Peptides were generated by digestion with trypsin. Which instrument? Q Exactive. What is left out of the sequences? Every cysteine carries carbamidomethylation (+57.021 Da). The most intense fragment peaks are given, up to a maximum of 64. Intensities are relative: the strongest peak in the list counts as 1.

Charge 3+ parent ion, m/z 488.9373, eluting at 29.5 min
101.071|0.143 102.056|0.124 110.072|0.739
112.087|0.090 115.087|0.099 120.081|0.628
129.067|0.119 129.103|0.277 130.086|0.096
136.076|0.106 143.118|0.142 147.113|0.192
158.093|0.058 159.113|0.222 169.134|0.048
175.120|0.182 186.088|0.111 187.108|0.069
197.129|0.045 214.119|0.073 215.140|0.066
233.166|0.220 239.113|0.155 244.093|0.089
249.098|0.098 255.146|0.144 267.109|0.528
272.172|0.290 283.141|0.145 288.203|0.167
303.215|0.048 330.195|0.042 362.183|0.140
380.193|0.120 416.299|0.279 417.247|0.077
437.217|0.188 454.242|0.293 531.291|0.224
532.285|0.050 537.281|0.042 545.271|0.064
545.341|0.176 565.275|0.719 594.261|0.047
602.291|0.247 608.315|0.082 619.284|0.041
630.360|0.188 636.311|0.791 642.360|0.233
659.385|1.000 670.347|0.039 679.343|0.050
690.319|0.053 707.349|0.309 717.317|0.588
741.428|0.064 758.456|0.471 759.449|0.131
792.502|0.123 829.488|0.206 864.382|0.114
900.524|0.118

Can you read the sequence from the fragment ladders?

The uncharged mass of the precursor at m/z 488.9373 (3+) is 1463.790 Da.

y ladder as read from the C-terminus, with water plus a proton (19.018) as the base:
y1 147.113: +128.095 = K
y2 303.215: +156.102 = R
y3 416.299: +113.084 = L/I
y4 545.341: +129.042 = E
y5 659.385: +114.044 = N
y6 758.456: +99.071 = V
y7 829.488: +71.032 = A
y8 900.524: +71.036 = A
Remainder from the last y ion to MH+: 564.27 = an unresolved gap

Beginning at a proton (1.007), read the b ions from the N-terminus:
b2 267.109: +266.102 = a gap that fits E + H (order open)
b3 380.193: +113.084 = L/I
b4 437.217: +57.024 = G
b5 565.275: +128.058 = Q
b6 636.311: +71.036 = A
b7 707.349: +71.038 = A

So far the sequence reads (266.102 Da)LGQAAVNELRK, with masses in place of the unread parts. Read L as L or I.

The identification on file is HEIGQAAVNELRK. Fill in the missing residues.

HE accounts for the 266.102 gap (calc. 266.102).
Calculated mass 1463.784 Da; observed 1463.790 Da.

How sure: very strong, 99%
Matched peaks: 147.113: y1+; 303.215: y2+; 416.299: y3+; 545.341: y4+; 659.385: y5+; 330.195: y5++; 758.456: y6+; 829.488: y7+; 900.524: y8+; 267.109: b2+; 380.193: b3+; 437.217: b4+; 565.275: b5+; 283.141: b5++; 636.311: b6+; 707.349: b7+; 129.103: y1-H2O+; 130.086: y1-NH3+; 642.360: y5-NH3+; 741.428: y6-NH3+; 249.098: b2-H2O+; 362.183: b3-H2O+; 619.284: b6-NH3+; 690.319: b7-NH3+; 239.113: a2+; 537.281: a5+; 608.315: a6+; 158.093: internal-GQ-CO; 186.088: internal-GQ; 214.119: internal-VN; 244.093: internal-NE; 101.071: Imm-Q; 102.056: Imm-E; 110.072: Imm-H; 112.087: Imm-R-NH3